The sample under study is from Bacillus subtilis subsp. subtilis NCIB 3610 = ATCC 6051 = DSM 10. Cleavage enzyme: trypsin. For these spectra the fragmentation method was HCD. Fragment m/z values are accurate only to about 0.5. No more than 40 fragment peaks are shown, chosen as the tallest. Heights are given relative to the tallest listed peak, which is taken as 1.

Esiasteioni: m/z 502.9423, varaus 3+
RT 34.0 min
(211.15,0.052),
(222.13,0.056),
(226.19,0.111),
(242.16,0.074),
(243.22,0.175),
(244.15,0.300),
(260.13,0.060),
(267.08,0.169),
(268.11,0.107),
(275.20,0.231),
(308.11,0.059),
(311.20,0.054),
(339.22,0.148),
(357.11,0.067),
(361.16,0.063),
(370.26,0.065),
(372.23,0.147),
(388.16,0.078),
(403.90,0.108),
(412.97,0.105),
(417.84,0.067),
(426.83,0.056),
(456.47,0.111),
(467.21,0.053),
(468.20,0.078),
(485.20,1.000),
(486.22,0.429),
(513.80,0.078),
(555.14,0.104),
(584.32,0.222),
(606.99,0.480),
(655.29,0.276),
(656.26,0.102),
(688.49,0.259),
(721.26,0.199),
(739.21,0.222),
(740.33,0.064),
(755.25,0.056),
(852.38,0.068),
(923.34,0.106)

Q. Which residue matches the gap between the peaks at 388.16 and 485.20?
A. The gap comes to 97.04. The residue that fits is proline (P), residue mass 97.05.

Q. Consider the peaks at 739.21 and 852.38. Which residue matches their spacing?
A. The observed gap, 113.17, agrees with the residue mass of leucine or isoleucine (L/I), 113.08.

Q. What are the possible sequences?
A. IGHC[Carbamidomethyl]SPSIAVPIGAK 0.99

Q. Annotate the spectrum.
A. y5++ 243.22, y3 275.20, b3 308.11, b7-H2O++ 361.16, y4 388.16, b8++ 426.83, y5-H2O 467.21, y5 485.20, y5 iso1 486.22, b5 555.14, y6 584.32, y7 655.29, y7 iso1 656.26, y14-H2O++ 688.49, b7-H2O 721.26, b7 739.21, b7 iso1 740.33, b8 852.38, b9 923.34

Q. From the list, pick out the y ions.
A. y3, y4, y5, y6 and y7.